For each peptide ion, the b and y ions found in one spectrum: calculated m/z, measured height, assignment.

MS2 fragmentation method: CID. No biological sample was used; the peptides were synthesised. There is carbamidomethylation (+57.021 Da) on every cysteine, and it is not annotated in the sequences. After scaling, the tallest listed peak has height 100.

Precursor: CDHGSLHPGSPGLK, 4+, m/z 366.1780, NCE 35
130.602 3 y2++
147.113 4 y1
207.639 9 y4++
251.155 1 y5++
260.197 5 y2
269.778 3 b7+++
276.065 1 b2
302.512 2 y9+++
317.218 12 y3
321.136 4 b9+++
328.192 100 y7++
331.522 1 y10+++
350.529 11 y11+++
382.498 4 b11+++
396.722 8 y8++
401.505 1 b12+++
404.164 46 b7++
413.124 2 b3
414.271 9 y4
434.558 11 y13+++
439.200 5 b13+++
452.690 12 b8++
470.145 2 b4
481.201 1 b9++
496.780 2 y10++
501.303 4 y5
524.717 9 b10++
558.325 5 y6
593.820 2 y12++
601.754 12 b12++
655.377 5 y7
670.261 5 b6

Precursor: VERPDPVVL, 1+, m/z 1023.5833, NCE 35
385.219 5 b3
597.299 100 b5
793.420 2 b7
795.472 4 y7
892.489 9 b8

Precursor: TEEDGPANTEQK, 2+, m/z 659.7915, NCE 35
231.098 36 b2
275.171 9 y2
360.140 17 b3
394.201 2 y7++
404.214 9 y3
422.712 2 y8++
475.167 42 b4
505.262 55 y4
532.189 16 b5
544.746 54 y10++
609.268 5 y11++
619.305 39 y5
629.241 5 b6
690.342 6 y6
700.278 14 b7
787.394 70 y7
814.321 22 b8
844.416 100 y8
915.369 10 b9
959.443 73 y9
1044.412 12 b10
1088.485 86 y10
1172.470 10 b11